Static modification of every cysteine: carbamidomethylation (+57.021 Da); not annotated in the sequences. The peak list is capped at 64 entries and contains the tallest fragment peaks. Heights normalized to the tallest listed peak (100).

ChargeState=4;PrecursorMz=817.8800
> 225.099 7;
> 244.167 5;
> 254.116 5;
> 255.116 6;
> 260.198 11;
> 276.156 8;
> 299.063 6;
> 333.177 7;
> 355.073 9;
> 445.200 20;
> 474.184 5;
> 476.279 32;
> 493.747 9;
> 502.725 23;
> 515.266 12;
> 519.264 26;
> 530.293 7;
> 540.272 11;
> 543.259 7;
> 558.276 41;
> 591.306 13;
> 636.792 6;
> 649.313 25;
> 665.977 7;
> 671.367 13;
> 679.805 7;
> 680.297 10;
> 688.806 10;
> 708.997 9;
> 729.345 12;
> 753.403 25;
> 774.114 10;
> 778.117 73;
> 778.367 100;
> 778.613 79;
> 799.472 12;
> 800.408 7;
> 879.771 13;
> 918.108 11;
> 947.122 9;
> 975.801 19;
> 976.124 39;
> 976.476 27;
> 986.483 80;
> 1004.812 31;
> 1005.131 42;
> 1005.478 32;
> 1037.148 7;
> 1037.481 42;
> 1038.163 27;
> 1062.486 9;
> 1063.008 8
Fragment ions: {"y2": 276.156, "y3": 333.177, "y9": 986.483, "y9^2": 493.747, "y29^3": 975.801, "y30^3": 1004.812, "y31^3": 1037.148, "y31^4": 778.117, "y4-NH3": 445.200, "y31^4+i": 778.367, "y31^4+2i": 778.613, "y31^3+i": 1037.481}
Rank 1: SAPSSSDSATRDPSTSVPASGAHQPPQTTEGEK at M+1 (weak); or SAPSSSDSATRDPSTSVPASGAHQ(+0.98)PPQTTEGEK (very weak)
Precursor neutral mass: 3267.491 Da (M+1 peak)

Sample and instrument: Derived from Homo sapiens. Experimental condition: material: erythroid cells differentiated from umbilical cord blood; fraction: SCX fraction 2; method: label-free, Q Exactive. Protease for the digest: trypsin. Tandem mass spectra were obtained by HCD.